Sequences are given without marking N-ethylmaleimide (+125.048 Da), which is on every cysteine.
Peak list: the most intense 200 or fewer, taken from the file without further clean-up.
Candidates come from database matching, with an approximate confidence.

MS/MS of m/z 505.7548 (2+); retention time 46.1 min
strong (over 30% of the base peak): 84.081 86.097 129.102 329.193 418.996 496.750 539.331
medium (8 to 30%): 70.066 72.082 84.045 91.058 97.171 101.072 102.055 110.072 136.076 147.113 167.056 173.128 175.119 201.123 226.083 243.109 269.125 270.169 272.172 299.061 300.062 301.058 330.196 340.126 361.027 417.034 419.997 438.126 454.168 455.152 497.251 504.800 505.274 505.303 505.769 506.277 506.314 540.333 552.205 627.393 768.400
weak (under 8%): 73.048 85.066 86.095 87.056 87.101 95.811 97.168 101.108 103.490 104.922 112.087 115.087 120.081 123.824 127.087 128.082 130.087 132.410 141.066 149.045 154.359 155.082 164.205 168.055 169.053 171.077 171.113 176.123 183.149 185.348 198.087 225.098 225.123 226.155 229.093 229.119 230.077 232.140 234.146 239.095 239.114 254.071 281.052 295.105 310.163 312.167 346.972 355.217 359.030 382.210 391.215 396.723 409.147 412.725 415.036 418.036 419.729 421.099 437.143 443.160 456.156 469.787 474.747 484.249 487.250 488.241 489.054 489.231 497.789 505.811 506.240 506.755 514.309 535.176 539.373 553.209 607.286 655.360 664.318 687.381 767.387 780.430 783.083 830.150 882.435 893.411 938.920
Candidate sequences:
1. QNNDPLPGR 99%
Elemental formula: C41H67N15O15
Calculated mass: 1009.4941 Da
Explained intensity: 44%
Bonds covered: 6 of 8
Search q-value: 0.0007
Neutral mass: 1009.495 Da
Fragment assignments: immonium P 70.066 | immonium Q-NH3 84.045 | immonium L/I 86.097 | immonium N 87.056 | immonium L/I M+1 87.101 | a_1 101.072 | immonium R-NH3 112.087 | int. PG-CO 127.087 | int. PG 155.082 | y_1 175.119 | y_1 M+1 176.123 | b_2-H2O 225.098 | b_2-NH3 226.083 | int. NN 229.093 | int. ND 230.077 | y_2 232.140 | b_2 243.109 | y_5++ 270.169 | y_3-NH3 312.167 | y_3 329.193 | y_3 M+1 330.196 | b_3-NH3 340.126 | b_4-H2O 454.168 | b_4-NH3 455.152 | b_4-NH3 M+1 456.156 | parent-H2O++ 496.750 | parent-H2O++ M+1 497.251 | y_5 539.331 | y_5 M+1 540.333 | b_5-NH3 552.205 | b_5-NH3 M+1 553.209 | y_7 768.400 | y_8 882.435

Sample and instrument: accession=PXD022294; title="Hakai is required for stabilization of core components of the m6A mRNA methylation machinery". The sample was obtained from Drosophila melanogaster. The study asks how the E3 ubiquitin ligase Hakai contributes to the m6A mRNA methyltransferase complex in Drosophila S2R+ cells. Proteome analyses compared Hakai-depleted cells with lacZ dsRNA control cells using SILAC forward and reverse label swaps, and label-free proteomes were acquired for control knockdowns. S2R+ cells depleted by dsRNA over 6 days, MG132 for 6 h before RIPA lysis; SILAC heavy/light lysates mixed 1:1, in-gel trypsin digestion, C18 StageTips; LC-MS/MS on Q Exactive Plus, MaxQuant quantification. Sample conditions: strain: S2R+; material: cells; genotype: control knockdown (lacZ dsRNA). The protein sample was treated with trypsin for digestion. Tandem mass spectra were obtained on Q Exactive Plus by means of HCD fragmentation.